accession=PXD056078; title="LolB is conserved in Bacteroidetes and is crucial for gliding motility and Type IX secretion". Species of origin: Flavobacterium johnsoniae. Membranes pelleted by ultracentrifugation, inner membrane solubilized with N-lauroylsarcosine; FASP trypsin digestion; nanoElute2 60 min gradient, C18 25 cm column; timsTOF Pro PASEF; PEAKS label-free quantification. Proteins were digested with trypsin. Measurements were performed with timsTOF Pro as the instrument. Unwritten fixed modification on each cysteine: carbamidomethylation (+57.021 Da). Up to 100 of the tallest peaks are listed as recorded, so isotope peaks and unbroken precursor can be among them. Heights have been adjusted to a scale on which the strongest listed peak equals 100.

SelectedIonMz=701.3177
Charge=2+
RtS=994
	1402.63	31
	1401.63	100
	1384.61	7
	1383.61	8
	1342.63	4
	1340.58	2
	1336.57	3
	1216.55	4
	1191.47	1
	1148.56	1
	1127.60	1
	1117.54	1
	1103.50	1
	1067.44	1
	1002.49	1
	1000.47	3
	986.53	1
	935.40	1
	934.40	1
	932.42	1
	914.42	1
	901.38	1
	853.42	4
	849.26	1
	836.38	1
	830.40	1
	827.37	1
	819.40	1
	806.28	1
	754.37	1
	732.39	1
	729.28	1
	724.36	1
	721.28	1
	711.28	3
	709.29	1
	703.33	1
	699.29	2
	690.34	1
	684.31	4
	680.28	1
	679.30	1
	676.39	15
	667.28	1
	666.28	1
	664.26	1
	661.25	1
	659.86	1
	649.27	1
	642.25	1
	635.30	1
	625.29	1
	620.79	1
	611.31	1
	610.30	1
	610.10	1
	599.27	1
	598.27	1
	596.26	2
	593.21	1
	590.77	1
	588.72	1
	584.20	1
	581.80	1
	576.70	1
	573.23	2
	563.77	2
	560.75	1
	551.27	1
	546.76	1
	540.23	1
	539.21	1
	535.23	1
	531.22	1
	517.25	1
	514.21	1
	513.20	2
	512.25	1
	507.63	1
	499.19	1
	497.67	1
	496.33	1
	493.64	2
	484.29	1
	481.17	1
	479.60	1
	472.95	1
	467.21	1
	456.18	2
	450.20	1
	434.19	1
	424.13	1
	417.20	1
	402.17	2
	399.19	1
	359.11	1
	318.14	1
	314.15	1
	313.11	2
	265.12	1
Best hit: ANDTFEKEYER (90%)
Modifications: none | Calculated monoisotopic mass: 1400.6208 Da | Explained intensity: 56% | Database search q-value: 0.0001 | Source protein: DNA mimic protein DMP19 C-terminal domain-containing protein (SAMN05444388_10183, A0A1M5FSQ4) | Protein positions: 148-158 | Measured neutral mass: 1400.621 Da | Stretches of unproven order: A1-N2, E8-R11
Ions assigned: 596.26 is y4 | 724.36 is y5 | 853.42 is y6 | 1000.47 is y7 | 551.27 is y8^2 | 1216.55 is y9 | 402.17 is b4 | 450.20 is y3-NH3 | 836.38 is y6-NH3 | 531.22 is b5-H2O | 661.25 is b6-NH3 | 1401.63 is prec | 1402.63 is prec 13C